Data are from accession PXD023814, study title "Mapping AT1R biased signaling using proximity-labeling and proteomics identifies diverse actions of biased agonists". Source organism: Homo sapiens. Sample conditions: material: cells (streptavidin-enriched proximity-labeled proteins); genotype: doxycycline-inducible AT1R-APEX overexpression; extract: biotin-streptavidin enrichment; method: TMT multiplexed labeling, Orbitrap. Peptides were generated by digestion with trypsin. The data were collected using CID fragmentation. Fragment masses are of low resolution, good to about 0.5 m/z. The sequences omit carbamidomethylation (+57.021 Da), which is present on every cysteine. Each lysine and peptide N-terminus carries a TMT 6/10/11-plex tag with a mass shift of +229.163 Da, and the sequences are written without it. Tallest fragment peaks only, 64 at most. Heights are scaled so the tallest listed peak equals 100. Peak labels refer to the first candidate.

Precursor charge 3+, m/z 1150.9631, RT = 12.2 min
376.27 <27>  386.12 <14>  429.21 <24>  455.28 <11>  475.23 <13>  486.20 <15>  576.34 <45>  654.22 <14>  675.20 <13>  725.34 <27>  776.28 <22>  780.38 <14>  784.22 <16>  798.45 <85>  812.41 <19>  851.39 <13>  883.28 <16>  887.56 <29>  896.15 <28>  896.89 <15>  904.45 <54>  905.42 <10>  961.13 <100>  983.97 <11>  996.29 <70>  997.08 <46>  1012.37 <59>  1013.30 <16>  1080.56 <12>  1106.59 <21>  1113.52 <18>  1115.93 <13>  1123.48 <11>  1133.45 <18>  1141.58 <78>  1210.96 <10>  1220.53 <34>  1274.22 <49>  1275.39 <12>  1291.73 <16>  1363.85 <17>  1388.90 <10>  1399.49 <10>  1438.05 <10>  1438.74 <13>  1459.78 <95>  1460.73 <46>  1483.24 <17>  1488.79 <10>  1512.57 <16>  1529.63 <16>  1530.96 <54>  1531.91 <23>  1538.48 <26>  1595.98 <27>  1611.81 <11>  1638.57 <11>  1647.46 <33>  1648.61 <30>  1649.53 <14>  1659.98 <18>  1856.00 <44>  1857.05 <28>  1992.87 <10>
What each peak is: {"y1": 376.27, "y2": 475.23, "y3": 576.34, "y6": 904.45, "y8": 1106.59, "y10": 1291.73, "y12": 1459.78, "y13": 1530.96, "y14": 1659.98, "y16": 1856.00, "y22²⁺": 1363.85, "y23²⁺": 1399.49, "y25²⁺": 1483.24, "b2": 429.21, "b3": 486.20, "b5": 654.22, "b6": 725.34, "b7": 812.41, "b9": 1012.37, "b10": 1141.58, "b12": 1595.98, "b12²⁺": 798.45, "b14²⁺": 896.89, "b15²⁺": 961.13, "b16²⁺": 996.29, "b18²⁺": 1080.56, "b19²⁺": 1115.93, "b22²⁺": 1274.22, "b24²⁺": 1388.90, "b25²⁺": 1438.74, "b26²⁺": 1488.79, "b27²⁺": 1538.48, "b10-H2O": 1123.48, "a10": 1113.52, "b14-H2O²⁺ or y6-NH3": 887.56, "y6 isotope": 905.42, "b9 isotope": 1013.30, "y12 isotope": 1460.73, "y13 isotope": 1531.91, "y16 isotope": 1857.05}
Putative IDs:
1) AQGPAASAEEPKPVEAPAANSDQTVTVK: 99%
Molecular formula: C141[13C]12H251N36[15N]3O50 | Precursor error: +1.9 ppm | Explained intensity: 75% | Bond coverage: 19 of 27 | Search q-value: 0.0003 | From protein: Brain acid soluble protein 1 (BASP1, P80723) | Residues: 199-226 | Species: Homo sapiens | Precursor neutral mass: 3449.867 Da | Order taken from the database: A1-Q2, P4-A5, A8-E9, P11-K12, P13-V14, P17-A18, S21-D22, Q23-T24